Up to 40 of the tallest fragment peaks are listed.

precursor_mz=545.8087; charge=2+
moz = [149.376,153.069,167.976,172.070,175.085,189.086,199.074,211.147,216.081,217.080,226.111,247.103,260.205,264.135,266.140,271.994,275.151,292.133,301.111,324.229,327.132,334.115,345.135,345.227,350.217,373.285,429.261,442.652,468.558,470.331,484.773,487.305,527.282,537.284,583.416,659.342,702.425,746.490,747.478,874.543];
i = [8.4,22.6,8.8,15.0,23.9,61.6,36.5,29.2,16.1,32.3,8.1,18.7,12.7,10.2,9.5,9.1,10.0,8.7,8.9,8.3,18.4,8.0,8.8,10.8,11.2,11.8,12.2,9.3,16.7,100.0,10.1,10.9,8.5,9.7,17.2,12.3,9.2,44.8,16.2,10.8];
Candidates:
1. DTQYLPLLK [99%]
Modifications: none
Formula: C51H83N11O15
Theoretical neutral mass: 1089.6070 Da
Explained intensity: 61%
Bond coverage: 6 of 8
Precursor neutral mass: 1089.603 Da
Annotation: 260.205 y2, 373.285 y3, 470.331 y4, 583.416 y5, 746.490 y6, 874.543 y7, 217.080 b2, 345.135 b3, 429.261 y7-17^2, 199.074 b2-18, 327.132 b3-18, 189.086 a2, 537.284 parent-17^2, 211.147 int. LP, 264.135 int. QY-28, 292.133 int. QY, 324.229 int. LPL

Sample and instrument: The protease used was trypsin.